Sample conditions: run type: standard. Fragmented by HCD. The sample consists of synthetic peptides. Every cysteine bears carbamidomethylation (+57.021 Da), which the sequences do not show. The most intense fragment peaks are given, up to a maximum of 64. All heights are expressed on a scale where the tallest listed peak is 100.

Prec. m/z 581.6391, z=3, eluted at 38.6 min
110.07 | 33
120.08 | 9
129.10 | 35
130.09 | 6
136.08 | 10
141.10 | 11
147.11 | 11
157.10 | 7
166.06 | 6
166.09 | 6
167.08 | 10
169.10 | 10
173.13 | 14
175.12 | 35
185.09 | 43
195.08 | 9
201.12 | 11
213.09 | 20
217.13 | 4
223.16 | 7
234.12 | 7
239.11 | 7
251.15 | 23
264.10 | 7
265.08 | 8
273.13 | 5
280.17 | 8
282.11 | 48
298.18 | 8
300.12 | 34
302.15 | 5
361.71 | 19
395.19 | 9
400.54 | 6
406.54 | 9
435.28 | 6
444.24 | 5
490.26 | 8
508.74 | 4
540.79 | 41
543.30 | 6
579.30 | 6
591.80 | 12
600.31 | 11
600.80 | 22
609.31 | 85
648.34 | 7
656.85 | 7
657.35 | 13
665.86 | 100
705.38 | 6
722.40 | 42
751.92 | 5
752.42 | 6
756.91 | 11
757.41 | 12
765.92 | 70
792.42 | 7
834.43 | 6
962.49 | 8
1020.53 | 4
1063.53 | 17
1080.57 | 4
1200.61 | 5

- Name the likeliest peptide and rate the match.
  DPSILHTQEMRFLR, 99%

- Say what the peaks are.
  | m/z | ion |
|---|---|
| 665.86 | y10^2 |
| 609.31 | y9^2 |
| 765.92 | y12^2 |
| 282.11 | b3-H2O |
| 185.09 | a2 |
| 540.79 | y8^2 |
| 175.12 | y1 |
| 300.12 | b3 |
| 110.07 | imm H |
| 251.15 | internal LH |
| 600.80 | y9-NH3^2 |
| 213.09 | b2 |
| 361.71 | y5^2 |
| 1063.53 | y8-NH3 |
| 173.13 | internal SI-CO |
| 657.35 | y10-NH3^2 |
| 757.41 | y12-H2O^2 isotope |
| 600.31 | y9-H2O^2 |
| 201.12 | internal SI |
| 756.91 | y12-H2O^2 |
| 395.19 | b4-H2O |
| 195.08 | b2-H2O |
| 120.08 | imm F |
| 962.49 | y7-NH3 |
| 280.17 | internal PSI-H2O |
| 490.26 | y7^2 |
| 298.18 | internal PSI |
| 239.11 | internal HT |
| 656.85 | y10-H2O^2 |
| 223.16 | internal LH-CO |
| 834.43 | y6-NH3 |
| 705.38 | y5-NH3 |
| 543.30 | y13^3 |
| 435.28 | y3 |
| 1080.57 | y8 |